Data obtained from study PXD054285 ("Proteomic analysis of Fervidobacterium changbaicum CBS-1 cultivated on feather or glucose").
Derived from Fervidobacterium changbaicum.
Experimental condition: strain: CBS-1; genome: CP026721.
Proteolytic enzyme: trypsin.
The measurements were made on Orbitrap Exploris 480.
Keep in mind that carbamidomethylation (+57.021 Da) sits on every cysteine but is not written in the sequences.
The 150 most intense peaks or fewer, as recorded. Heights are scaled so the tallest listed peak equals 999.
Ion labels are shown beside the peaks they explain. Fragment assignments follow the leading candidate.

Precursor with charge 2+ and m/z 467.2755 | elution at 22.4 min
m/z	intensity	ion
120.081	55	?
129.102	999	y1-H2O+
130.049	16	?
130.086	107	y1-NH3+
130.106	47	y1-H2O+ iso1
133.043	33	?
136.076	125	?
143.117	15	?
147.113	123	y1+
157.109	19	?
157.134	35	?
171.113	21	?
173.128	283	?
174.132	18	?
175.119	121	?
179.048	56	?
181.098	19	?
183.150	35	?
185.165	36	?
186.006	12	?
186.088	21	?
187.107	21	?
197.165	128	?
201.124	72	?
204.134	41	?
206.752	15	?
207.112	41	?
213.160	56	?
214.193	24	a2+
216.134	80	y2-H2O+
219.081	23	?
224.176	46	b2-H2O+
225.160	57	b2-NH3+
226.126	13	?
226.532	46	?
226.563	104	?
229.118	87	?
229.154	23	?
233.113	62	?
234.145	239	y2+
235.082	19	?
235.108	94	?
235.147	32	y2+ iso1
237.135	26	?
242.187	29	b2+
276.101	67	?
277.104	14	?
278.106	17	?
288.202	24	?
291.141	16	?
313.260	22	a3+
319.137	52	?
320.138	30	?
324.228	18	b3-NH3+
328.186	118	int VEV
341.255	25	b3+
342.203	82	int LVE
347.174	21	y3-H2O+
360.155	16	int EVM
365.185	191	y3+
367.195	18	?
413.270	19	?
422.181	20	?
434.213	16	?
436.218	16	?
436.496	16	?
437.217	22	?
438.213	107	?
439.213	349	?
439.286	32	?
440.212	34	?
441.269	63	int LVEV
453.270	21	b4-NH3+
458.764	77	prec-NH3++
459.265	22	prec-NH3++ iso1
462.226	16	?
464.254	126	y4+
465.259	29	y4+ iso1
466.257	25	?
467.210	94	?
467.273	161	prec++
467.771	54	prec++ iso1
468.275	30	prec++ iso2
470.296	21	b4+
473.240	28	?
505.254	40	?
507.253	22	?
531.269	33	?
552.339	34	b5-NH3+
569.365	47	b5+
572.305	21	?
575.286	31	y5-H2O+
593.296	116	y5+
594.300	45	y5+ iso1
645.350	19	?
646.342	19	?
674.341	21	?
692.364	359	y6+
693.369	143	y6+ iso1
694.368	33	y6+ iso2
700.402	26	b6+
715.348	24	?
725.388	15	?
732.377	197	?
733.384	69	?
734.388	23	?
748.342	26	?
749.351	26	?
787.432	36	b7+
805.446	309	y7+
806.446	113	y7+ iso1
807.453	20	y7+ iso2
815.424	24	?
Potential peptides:
* KLVEVMSK [99%]
Modified residues: none | Molecular formula: C41H76N10O12S | Calculated monoisotopic mass: 932.5365 Da | Mass error: -0.0 ppm | Intensity explained: 55% | Protein: Probable glycine dehydrogenase (decarboxylating) subunit 1 (gcvPA, A0ABX5QQR5) | Location: 434-441 | Organism: Fervidobacterium changbaicum | Observed mass: 932.536 Da | Order not fixed by the main ion series: none